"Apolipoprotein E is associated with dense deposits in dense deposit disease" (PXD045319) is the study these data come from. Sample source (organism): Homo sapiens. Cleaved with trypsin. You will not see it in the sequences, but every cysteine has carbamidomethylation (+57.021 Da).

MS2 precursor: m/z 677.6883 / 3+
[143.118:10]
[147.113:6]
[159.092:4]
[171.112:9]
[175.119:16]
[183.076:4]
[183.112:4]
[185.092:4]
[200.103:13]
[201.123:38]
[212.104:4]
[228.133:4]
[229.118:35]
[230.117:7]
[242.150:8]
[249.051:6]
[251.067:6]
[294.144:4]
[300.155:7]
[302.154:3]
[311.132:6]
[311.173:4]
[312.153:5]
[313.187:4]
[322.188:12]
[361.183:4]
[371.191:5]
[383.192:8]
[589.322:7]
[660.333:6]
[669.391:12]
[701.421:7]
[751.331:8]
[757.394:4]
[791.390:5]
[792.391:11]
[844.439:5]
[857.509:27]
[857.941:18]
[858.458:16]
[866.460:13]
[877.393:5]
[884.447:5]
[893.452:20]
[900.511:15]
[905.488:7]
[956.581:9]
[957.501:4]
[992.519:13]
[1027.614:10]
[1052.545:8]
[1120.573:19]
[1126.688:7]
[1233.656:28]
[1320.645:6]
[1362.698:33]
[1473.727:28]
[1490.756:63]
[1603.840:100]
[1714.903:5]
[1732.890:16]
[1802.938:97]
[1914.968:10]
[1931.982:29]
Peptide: VEAQLQELQVK(me)FNEGER
Probability correct: 90%
Elemental formula: C88H143N25O30 | Error: -0.1 ppm | Explained intensity: 67% | Backbone bonds with an ion: 13 of 16 | Protein: Myosin-9 (MYH9, P35579) | Order not fixed by the main ion series: F12-E14, G15-E16
Fragment annotation: 175.119 -> y1+; 200.103 -> AQ internal; 201.123 -> a2+; 228.133 -> QV internal; 229.118 -> b2+; 242.150 -> QL internal; 300.155 -> b3+; 313.187 -> AQL internal; 361.183 -> y3+; 371.191 -> LQE internal; 751.331 -> y6+; 857.941 -> y14-NH3++; 866.460 -> y14++; 893.452 -> y7+; 992.519 -> y8+; 1120.573 -> y9+; 1233.656 -> y10+; 1362.698 -> y11+; 1473.727 -> y12-NH3+; 1490.756 -> y12+; 1603.840 -> y13+; 1802.938 -> y15+; 1914.968 -> y16-NH3+; 1931.982 -> y16+